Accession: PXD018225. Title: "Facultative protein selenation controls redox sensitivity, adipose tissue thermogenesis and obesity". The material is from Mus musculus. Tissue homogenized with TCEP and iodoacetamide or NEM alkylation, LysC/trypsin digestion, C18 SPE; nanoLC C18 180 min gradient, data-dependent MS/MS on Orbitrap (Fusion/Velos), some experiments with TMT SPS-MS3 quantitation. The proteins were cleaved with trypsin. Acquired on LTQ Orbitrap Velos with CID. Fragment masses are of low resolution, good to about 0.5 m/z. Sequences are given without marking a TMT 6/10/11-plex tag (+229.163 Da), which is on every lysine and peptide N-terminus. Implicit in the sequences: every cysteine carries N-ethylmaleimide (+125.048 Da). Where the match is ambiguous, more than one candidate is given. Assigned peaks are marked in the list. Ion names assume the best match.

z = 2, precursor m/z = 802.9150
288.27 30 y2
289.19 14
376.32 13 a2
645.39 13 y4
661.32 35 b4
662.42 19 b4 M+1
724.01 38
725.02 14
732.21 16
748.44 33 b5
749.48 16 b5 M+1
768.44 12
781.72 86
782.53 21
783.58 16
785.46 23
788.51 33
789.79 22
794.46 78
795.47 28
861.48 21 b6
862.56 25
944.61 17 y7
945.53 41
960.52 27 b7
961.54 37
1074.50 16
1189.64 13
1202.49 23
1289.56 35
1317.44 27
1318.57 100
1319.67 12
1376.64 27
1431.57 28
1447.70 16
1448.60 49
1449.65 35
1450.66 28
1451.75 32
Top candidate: SSQESIVCELR
Match probability: 0.99
Modified residues: only the fixed ones
Mass error: +4.7 ppm
Matched intensity: 19%
Bond coverage: 5 of 10
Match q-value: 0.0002
Protein: CDKN2A-interacting protein (Cdkn2aip, Q8BI72)
Species: Mus musculus
Stretches of unproven order: S1-E4, C8-E9, L10-R11